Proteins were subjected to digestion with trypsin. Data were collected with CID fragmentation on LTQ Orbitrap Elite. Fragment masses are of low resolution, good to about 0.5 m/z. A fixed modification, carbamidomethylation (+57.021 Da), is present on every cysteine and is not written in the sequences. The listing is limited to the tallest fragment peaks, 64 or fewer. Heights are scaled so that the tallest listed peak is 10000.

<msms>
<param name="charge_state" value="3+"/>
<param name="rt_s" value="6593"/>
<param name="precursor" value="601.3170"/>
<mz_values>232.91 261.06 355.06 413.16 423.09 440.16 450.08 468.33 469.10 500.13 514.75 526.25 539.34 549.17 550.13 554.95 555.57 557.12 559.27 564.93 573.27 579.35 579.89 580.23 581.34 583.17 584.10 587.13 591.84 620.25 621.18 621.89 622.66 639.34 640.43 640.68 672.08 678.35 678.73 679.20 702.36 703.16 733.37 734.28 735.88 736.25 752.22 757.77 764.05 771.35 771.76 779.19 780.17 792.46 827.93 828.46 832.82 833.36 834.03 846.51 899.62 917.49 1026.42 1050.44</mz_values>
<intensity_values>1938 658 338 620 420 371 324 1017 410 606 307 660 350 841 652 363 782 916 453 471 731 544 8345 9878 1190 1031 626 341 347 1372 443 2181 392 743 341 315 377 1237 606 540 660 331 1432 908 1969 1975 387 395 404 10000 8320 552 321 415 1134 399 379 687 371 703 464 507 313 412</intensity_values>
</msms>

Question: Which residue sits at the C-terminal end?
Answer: K (lysine).

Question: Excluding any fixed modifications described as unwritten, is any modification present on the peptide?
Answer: Yes. Reportable: oxidation on M1.

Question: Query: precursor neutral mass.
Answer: In daltons, 1800.929, from (m/z − 1.00728) × 3.

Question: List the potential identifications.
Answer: M[Oxidation]IADLEDVFILLHEK
Match probability: 0.99

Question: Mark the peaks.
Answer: 261.06 [b2+], 413.16 [y3+], 526.25 [y4+], 557.12 [y9++], 621.89 [y10++], 639.34 [y5+], 640.43 [y5+ iso1], 678.35 [y11++], 736.25 [y12++], 764.05 [b13++], 771.35 [y13++], 827.93 [y14++], 899.62 [y7+], 1050.44 [b9+]